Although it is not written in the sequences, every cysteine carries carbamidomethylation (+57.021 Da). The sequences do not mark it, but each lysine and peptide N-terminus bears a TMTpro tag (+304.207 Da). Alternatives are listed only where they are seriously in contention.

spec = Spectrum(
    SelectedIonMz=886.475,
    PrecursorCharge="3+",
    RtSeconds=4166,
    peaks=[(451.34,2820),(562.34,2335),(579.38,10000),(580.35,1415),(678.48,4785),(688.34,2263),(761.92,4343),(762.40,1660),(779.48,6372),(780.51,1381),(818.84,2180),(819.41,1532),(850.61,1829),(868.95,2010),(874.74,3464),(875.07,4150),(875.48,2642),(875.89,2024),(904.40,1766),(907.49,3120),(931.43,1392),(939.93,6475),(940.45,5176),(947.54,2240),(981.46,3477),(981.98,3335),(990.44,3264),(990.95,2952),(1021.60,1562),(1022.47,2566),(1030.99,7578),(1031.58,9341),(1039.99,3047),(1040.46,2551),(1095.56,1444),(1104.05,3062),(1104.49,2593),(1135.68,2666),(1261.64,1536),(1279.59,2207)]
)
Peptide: HALTGYWQNFNNGATVQK, secure
PTMs: only the fixed ones
Formula: C108[13C]14H183N29[15N]4O33
Intensity explained: 62%
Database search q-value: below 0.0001
Order not shown by the fragments: H1-Y6, W7-Q8
Assignments:
451.34 y1
562.34 y2-NH3
579.38 y2
580.35 y2 isotope
678.48 y3
688.34 b9^2
761.92 b10^2
779.48 y4
780.51 y4 isotope
818.84 b11^2
850.61 y5
904.40 b13^2
907.49 y6
931.43 b14-NH3^2 or b14-H2O^2
939.93 b14^2
947.54 b6
981.46 b15-H2O^2
990.44 b15^2
1021.60 y7
1030.99 b16-H2O^2
1039.99 b16^2
1104.05 b17^2
1135.68 y8
1261.64 b8

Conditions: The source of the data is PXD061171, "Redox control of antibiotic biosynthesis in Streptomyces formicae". This sample is of Streptomyces formicae origin. The sample: material: whole-cell biomass; medium: SFM agar; time: 5 days growth. The protease used was trypsin. Instrument used: Orbitrap Eclipse. Fragmentation used: CID. Expect fragment mass errors of up to 0.5 m/z.